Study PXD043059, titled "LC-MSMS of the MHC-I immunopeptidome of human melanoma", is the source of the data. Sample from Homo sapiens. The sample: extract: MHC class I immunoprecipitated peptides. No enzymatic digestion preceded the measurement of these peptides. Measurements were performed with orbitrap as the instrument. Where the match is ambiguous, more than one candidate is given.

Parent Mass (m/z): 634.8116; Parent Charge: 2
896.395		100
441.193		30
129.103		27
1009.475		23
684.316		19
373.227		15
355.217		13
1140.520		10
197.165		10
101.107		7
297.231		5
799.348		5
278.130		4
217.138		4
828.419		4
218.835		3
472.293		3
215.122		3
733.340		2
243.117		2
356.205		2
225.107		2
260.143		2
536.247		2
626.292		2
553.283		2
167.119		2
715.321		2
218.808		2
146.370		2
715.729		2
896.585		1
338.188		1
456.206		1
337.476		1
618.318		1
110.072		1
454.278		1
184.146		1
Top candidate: KMLPDKDCRY (confidence 99%)
Modified residues: none
Chemical formula: C54H89N15O16S2
Explained intensity: 73%
Backbone bonds with an ion: 6 of 9
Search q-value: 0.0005
From protein: Cofilin-1 (CFL1, P23528)
Peak annotations: 101.107: a1, 243.117: b2-17, 260.143: b2, 355.217: b3-18, 356.205: b3-17, 373.227: b3, 441.193: y3, 626.292: precursor-17^2+, 684.316: y5, 715.321: PDKDCR internal, 799.348: y6, 896.395: y7, 1009.475: y8, 1140.520: y9